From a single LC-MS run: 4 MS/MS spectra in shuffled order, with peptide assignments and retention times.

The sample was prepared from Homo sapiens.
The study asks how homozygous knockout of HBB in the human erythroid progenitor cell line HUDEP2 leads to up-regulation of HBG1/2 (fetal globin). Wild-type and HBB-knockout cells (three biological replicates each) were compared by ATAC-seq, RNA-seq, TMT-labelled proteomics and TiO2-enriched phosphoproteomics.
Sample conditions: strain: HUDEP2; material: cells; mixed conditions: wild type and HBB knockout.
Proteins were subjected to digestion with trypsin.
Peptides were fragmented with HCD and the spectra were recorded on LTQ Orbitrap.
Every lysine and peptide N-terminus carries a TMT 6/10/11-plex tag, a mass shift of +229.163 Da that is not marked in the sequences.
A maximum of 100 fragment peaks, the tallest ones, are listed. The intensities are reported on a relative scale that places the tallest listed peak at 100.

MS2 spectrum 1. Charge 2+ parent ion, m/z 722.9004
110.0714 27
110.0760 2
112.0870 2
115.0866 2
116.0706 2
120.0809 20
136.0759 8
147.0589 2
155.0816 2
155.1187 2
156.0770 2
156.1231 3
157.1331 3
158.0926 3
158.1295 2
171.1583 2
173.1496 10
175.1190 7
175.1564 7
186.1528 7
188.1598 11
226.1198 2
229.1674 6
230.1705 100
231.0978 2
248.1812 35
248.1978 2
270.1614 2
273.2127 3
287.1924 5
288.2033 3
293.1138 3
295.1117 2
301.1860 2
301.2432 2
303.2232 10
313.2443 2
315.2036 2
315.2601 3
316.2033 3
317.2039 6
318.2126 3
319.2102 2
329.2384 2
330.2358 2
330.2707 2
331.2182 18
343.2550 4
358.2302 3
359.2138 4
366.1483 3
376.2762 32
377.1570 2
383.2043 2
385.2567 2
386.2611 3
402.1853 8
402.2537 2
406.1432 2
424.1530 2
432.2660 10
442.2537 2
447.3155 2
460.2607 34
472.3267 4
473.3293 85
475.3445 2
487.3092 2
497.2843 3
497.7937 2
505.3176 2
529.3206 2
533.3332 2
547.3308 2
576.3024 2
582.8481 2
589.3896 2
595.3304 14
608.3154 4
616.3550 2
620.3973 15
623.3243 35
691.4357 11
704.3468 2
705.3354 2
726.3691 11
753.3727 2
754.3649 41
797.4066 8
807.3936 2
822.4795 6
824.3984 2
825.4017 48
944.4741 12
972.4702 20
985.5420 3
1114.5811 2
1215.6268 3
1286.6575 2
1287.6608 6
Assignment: TEYMAFPK 0.99
Fragment ions: 120.0809 -> immonium F; 136.0759 -> immonium Y; 230.1705 -> whole tag; 293.1138 -> int EY; 295.1117 -> int YM; 303.2232 -> a1; 331.2182 -> b1; 366.1483 -> int YMA; 376.2762 -> y1; 406.1432 -> int EYM-H2O; 424.1530 -> int EYM; 432.2660 -> a2; 442.2537 -> b2-H2O; 460.2607 -> b2; 473.3293 -> y2; 595.3304 -> a3; 620.3973 -> y3; 623.3243 -> b3; 691.4357 -> y4; 726.3691 -> a4; 754.3649 -> b4; 797.4066 -> a5; 807.3936 -> b5-H2O; 822.4795 -> y5; 825.4017 -> b5; 944.4741 -> a6; 972.4702 -> b6; 985.5420 -> y6; 1114.5811 -> y7
Recorded at 80.1 min

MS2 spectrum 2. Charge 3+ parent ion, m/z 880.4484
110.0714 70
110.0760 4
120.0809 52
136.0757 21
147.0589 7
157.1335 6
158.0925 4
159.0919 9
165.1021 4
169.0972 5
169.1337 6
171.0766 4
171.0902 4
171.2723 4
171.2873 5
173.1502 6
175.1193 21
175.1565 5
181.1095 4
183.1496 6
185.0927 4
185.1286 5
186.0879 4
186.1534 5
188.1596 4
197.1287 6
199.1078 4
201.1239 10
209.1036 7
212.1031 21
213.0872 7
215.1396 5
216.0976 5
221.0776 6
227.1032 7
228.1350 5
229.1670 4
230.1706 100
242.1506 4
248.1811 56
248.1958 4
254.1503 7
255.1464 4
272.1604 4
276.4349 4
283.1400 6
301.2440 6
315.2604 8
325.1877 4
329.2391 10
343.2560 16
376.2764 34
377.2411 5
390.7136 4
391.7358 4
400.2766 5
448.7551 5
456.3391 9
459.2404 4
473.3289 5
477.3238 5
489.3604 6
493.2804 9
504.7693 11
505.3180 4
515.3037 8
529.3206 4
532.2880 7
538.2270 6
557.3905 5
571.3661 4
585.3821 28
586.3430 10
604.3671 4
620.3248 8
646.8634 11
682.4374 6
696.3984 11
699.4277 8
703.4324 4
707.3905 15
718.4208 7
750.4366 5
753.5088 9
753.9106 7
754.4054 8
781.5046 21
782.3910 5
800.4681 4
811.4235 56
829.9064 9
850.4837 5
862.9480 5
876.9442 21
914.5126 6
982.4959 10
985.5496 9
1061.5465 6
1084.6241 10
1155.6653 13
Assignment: VADALTNAVAHVDDMPNALSALSD 0.99
Fragment ions: 110.0714 -> immonium H; 221.0776 -> y2; 230.1706 -> whole tag; 242.1506 -> int AVA; 254.1503 -> int ALS-H2O; 272.1604 -> int ALS; 283.1400 -> int PNA; 301.2440 -> a1; 329.2391 -> b1; 400.2766 -> b2; 515.3037 -> b3; 586.3430 -> b4; 646.8634 -> b11 2+; 696.3984 -> b12 2+; 699.4277 -> b5; 753.9106 -> b13 2+; 754.4054 -> b13 2+ isotope; 800.4681 -> b6; 811.4235 -> b14 2+; 876.9442 -> b15 2+; 914.5126 -> b7; 982.4959 -> b17 2+; 985.5496 -> b8; 1084.6241 -> b9; 1155.6653 -> b10
Recorded at 115.8 min

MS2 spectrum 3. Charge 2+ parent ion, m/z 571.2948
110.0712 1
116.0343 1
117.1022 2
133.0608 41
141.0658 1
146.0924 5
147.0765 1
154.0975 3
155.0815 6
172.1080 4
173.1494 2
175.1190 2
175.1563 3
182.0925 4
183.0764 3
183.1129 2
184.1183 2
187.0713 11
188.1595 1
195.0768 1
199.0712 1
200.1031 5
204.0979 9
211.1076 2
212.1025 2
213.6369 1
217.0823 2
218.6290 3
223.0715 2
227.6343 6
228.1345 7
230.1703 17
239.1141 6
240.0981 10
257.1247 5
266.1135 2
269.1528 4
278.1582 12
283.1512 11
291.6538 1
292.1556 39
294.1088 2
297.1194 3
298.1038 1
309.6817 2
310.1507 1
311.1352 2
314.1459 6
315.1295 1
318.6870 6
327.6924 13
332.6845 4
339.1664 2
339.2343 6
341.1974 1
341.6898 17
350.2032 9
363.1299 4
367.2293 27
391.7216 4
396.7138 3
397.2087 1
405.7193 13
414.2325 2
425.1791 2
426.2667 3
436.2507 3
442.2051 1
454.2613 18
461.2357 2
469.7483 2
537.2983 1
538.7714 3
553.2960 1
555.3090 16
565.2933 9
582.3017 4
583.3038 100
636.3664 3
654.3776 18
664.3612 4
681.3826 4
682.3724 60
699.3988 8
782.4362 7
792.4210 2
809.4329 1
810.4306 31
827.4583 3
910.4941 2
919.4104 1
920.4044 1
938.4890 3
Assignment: HSEVQQAN 0.99
Fragment ions: 110.0712 -> immonium H; 116.0343 -> y1-NH3; 133.0608 -> y1; 172.1080 -> int QA-CO; 187.0713 -> y2-NH3; 199.0712 -> int SE-H2O; 200.1031 -> int QA; 204.0979 -> y2; 217.0823 -> int SE; 228.1345 -> int VQ; 230.1703 -> whole tag; 257.1247 -> int QQ; 314.1459 -> y3-H2O; 315.1295 -> y3-NH3; 332.6845 -> b4-H2O 2+; 339.2343 -> a1; 341.6898 -> b4 2+; 367.2293 -> b1; 396.7138 -> b5-H2O 2+; 397.2087 -> b5-NH3 2+; 405.7193 -> b5 2+; 426.2667 -> a2; 436.2507 -> b2-H2O; 442.2051 -> y4-H2O; 454.2613 -> b2; 461.2357 -> b6-NH3 2+; 469.7483 -> b6 2+; 555.3090 -> a3; 565.2933 -> b3-H2O; 583.3038 -> b3; 654.3776 -> a4; 664.3612 -> b4-H2O; 682.3724 -> b4; 782.4362 -> a5; 792.4210 -> b5-H2O; 810.4306 -> b5; 910.4941 -> a6; 938.4890 -> b6
Recorded at 14.4 min

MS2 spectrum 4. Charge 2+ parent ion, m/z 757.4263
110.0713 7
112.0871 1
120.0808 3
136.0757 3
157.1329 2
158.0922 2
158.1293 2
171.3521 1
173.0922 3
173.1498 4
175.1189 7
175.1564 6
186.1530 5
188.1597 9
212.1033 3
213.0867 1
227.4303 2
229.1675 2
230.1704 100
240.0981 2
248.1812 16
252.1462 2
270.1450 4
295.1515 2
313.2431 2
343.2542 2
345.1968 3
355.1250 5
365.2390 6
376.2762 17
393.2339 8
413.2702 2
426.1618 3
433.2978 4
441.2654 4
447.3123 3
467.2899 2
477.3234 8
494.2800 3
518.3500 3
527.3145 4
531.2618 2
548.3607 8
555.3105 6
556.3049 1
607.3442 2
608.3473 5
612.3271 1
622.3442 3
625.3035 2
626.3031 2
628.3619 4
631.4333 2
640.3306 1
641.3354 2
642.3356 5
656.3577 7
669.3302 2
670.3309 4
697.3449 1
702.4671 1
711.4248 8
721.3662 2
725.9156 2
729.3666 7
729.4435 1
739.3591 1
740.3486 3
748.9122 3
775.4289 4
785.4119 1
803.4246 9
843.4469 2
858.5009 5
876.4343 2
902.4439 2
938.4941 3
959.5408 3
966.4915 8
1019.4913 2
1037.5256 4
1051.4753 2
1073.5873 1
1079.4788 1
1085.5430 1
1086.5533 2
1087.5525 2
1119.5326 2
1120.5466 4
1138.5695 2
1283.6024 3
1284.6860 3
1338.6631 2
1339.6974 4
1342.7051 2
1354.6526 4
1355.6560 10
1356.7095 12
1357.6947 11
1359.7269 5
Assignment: PNNTFYATK 0.99
Fragment ions: 120.0808 -> immonium F; 136.0757 -> immonium Y; 230.1704 -> whole tag; 376.2762 -> y1; 413.2702 -> a2; 441.2654 -> b2; 477.3234 -> y2; 527.3145 -> a3; 548.3607 -> y3; 555.3105 -> b3; 628.3619 -> a4; 656.3577 -> b4; 711.4248 -> y4; 748.9122 -> p-NH3 2+; 775.4289 -> a5; 785.4119 -> b5-H2O; 803.4246 -> b5; 858.5009 -> y5; 938.4941 -> a6; 959.5408 -> y6; 966.4915 -> b6; 1037.5256 -> b7; 1073.5873 -> y7; 1138.5695 -> b8
Recorded at 60.8 min